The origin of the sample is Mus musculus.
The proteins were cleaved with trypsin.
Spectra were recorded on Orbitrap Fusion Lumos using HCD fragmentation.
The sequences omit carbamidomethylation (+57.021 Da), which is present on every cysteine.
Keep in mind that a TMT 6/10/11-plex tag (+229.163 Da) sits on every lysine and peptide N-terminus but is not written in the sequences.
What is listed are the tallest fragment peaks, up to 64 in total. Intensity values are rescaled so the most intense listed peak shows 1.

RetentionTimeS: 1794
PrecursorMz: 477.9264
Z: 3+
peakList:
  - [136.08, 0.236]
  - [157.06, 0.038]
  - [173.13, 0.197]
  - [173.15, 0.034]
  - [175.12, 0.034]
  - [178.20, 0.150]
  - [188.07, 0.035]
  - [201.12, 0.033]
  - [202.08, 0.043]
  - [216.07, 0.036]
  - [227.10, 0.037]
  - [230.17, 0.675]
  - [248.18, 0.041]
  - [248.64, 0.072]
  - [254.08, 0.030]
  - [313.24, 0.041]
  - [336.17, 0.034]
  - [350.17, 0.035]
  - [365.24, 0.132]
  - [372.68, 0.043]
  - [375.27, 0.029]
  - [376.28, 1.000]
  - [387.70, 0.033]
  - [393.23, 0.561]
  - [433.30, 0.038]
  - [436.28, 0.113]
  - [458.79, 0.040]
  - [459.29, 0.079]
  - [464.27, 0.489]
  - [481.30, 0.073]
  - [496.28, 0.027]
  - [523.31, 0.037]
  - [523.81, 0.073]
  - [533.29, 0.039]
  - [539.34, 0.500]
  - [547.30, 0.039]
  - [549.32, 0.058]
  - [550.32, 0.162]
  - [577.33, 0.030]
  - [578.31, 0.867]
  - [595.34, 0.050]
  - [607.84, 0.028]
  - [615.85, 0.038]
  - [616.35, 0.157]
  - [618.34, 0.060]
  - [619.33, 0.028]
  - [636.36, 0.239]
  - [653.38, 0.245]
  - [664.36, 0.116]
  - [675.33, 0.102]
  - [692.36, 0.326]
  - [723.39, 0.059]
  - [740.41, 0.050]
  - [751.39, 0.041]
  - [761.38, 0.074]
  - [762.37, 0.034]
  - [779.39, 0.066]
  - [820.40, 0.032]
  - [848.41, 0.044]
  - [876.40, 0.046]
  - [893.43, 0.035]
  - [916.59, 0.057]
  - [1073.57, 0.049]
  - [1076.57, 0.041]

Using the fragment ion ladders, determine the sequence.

The precursor is at m/z 477.9264, its charge is 3+, and its neutral mass is 1430.757 Da.

Start at 19.018 (water plus a proton) and follow the y series from the C-terminus:
y1 376.28: +357.26 = K(+229.16)
y2 539.34: +163.06 = Y
y3 653.38: +114.04 = N
y4 740.41: +87.03 = S
End of the y ladder to MH+: 691.35 = a stretch of undetermined residues

b-ion ladder, read starting at the N-terminus, from a single proton (1.007):
b1 393.23: +392.22 = Y with the terminal +229.16
b2 464.27: +71.04 = A
b3 578.31: +114.04 = N
b4 692.36: +114.05 = N
b5 779.39: +87.03 = S
b6 893.43: +114.04 = N
Final b -> MH+ less water: 520.32 = a gap that could be K(+229.16) + Y

YANNSNYK matches; calculated mass 1430.756 Da.

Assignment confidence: 0.99
Fragment matches: 376.28 -> y1+, 539.34 -> y2+, 653.38 -> y3+, 740.41 -> y4+, 393.23 -> b1+, 464.27 -> b2+, 578.31 -> b3+, 692.36 -> b4+, 779.39 -> b5+, 893.43 -> b6+, 636.36 -> y3-NH3+, 723.39 -> y4-NH3+, 675.33 -> b4-NH3+, 761.38 -> b5-H2O+, 762.37 -> b5-NH3+, 876.40 -> b6-NH3+, 365.24 -> a1+, 436.28 -> a2+, 550.32 -> a3+, 664.36 -> a4+, 751.39 -> a5+, 202.08 -> NS internal, 136.08 -> immonium Y, 230.17 -> whole tag